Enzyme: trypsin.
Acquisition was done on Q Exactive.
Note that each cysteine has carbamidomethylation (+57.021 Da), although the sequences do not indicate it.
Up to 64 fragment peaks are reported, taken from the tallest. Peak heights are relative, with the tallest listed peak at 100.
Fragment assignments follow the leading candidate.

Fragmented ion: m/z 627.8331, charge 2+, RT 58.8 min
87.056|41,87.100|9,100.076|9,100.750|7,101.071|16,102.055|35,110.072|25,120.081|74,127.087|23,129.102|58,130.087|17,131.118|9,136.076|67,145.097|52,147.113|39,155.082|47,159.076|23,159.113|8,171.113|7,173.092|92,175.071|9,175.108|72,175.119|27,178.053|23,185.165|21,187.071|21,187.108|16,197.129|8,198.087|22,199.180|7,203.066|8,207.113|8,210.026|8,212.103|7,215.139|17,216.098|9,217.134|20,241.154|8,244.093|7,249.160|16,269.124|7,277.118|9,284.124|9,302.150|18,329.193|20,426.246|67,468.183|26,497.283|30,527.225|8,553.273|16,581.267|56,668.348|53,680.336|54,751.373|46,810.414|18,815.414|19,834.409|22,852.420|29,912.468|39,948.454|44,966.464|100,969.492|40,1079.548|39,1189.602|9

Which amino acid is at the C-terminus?
The residue is arginine (R).

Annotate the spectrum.
175.12 → y1
329.19 → y3
426.25 → y4
497.28 → y5
668.35 → y7
815.41 → y8
912.47 → y9
969.49 → y10
173.09 → b2
155.08 → b2-H2O
145.10 → a2
302.15 → internal GPF
87.06 → immonium N
120.08 → immonium F

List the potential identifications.
TALGPFGNAPPGR
Conf.: firm

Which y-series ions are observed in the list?
y1, y3, y4, y5, y7, y8, y9 and y10.

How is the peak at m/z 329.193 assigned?
It is y3 at m/z 329.193: the last 3 residues (PGR), charge 1+.

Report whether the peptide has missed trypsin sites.
The peptide contains none.